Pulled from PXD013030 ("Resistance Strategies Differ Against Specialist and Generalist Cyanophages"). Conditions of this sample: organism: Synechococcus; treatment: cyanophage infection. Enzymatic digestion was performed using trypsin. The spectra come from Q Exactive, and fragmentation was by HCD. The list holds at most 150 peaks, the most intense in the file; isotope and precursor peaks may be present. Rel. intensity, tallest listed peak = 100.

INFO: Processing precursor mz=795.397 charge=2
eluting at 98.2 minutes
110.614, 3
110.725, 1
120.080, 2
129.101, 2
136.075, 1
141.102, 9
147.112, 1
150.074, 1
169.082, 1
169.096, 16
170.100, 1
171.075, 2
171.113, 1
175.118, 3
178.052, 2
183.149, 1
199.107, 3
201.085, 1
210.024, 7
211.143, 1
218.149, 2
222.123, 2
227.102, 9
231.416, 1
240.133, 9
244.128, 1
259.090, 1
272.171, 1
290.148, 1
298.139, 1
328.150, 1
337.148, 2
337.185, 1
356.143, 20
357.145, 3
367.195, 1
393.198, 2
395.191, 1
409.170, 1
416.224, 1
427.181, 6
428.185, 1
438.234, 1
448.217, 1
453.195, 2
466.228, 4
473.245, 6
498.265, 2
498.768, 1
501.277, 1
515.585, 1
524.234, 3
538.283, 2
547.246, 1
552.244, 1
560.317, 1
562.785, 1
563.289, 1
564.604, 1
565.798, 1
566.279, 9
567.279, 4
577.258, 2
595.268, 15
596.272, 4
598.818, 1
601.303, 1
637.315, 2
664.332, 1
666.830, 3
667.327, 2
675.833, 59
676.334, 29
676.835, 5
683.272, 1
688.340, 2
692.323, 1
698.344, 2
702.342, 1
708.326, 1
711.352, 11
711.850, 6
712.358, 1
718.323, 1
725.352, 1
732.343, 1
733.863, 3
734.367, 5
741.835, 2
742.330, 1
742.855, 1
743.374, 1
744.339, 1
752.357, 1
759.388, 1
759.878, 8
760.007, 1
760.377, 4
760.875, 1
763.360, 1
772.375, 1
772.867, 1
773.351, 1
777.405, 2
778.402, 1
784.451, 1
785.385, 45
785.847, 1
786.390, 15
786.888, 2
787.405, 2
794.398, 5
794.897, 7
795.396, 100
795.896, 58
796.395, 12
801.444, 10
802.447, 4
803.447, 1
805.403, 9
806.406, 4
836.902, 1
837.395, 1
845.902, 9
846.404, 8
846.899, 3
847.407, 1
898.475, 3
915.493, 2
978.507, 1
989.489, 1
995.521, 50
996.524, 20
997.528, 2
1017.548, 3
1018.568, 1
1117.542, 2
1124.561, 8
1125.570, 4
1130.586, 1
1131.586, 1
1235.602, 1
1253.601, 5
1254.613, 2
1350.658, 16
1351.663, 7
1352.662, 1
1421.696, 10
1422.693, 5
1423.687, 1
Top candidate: APAPEEPIPSQGPSGR, probability 99%
Mods: none | Formula: C68H108N20O24 | Monoisotopic mass: 1588.7845 Da | Share of listed intensity explained: 84% | Measured neutral mass: 1588.779 Da
Marked peaks:
| m/z | ion |
|---|---|
| 175.118 | y1 |
| 416.224 | y4 |
| 473.245 | y5 |
| 601.303 | y6 |
| 688.340 | y7 |
| 785.385 | y8 |
| 393.198 | y8^2+ |
| 898.475 | y9 |
| 995.521 | y10 |
| 498.265 | y10^2+ |
| 1124.561 | y11 |
| 562.785 | y11^2+ |
| 1253.601 | y12 |
| 1350.658 | y13 |
| 675.833 | y13^2+ |
| 1421.696 | y14 |
| 711.352 | y14^2+ |
| 759.878 | y15^2+ |
| 169.096 | b2 |
| 240.133 | b3 |
| 337.185 | b4 |
| 466.228 | b5 |
| 595.268 | b6 |
| 692.323 | b7 |
| 805.403 | b8 |
| 989.489 | b10 |
| 1117.542 | b11 |
| 1235.602 | y12-H2O |
| 666.830 | y13-H2O^2+ |
| 702.342 | y14-H2O^2+ |
| 222.123 | b3-H2O |
| 448.217 | b5-H2O |
| 577.258 | b6-H2O |
| 141.102 | a2 |
| 438.234 | a5 |
| 567.279 | a6 |
| 664.332 | a7 |
| 777.405 | a8 |
| 795.396 | precursor^2+ |
| 183.149 | PI-CO internal |
| 199.107 | PE-CO internal |
| 211.143 | PI internal |
| 227.102 | PE internal |
| 259.090 | EE internal |
| 298.139 | APE internal |
| 356.143 | PEE internal |
| 395.191 | PAPE internal |
| 427.181 | APEE internal |
| 453.195 | PEEP internal |
| 524.234 | PAPEE internal |
| 566.279 | PEEPI internal |
| 170.100 | b2 isotope |
| 357.145 | PEE internal isotope |
| 428.185 | APEE internal isotope |
| 498.768 | y10^2+ isotope |
| 563.289 | y11^2+ isotope |
| 596.272 | b6 isotope |
| 667.327 | y13-H2O^2+ isotope |
| 676.334 | y13^2+ isotope |
| 676.835 | y13^2+ 2nd isotope |
| 711.850 | y14^2+ isotope |
| 712.358 | y14^2+ 2nd isotope |
| 760.377 | y15^2+ isotope |
| 760.875 | y15^2+ 2nd isotope |
| 778.402 | a8 isotope |
| 786.390 | y8 isotope |
| 795.896 | precursor^2+ isotope |
| 796.395 | precursor^2+ 2nd isotope |
| 806.406 | b8 isotope |
| 996.524 | y10 isotope |
| 997.528 | y10 2nd isotope |
| 1125.570 | y11 isotope |
| 1254.613 | y12 isotope |
| 1351.663 | y13 isotope |
| 1352.662 | y13 2nd isotope |
| 1422.693 | y14 isotope |
| 1423.687 | y14 2nd isotope |